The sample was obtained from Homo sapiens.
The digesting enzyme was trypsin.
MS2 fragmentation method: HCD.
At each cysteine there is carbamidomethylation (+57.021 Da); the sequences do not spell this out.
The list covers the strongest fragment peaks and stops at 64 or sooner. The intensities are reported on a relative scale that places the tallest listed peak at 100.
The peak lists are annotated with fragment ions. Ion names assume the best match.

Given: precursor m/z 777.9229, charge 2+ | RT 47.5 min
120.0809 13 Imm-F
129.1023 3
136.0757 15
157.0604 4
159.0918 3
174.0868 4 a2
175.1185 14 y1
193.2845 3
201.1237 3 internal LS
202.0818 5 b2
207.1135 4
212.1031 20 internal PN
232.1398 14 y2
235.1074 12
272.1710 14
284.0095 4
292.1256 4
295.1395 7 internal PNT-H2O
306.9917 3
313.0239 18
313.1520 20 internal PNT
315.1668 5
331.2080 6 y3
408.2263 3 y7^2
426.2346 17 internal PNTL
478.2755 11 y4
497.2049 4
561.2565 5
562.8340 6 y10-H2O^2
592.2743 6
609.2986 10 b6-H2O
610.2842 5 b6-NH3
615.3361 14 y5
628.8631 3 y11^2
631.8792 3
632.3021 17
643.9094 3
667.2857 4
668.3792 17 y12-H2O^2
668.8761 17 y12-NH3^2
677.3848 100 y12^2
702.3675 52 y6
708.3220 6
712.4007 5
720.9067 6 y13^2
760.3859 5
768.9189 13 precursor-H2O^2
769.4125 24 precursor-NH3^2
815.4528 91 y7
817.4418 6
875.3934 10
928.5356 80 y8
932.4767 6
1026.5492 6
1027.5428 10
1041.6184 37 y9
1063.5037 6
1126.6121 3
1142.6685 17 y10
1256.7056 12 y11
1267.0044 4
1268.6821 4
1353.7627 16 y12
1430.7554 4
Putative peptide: NSPNTLILSHFVGR
Match confidence: very high
Modified residues: none
Molecular formula: C69H111N21O20
Theoretical neutral mass: 1553.8314 Da
Explained intensity: 76%
Backbone bonds with an ion: 13 of 13
Protein match: Nephrocystin-3 (NPHP3, Q7Z494)
Location: 550-563
Residues whose order the peaks leave open: none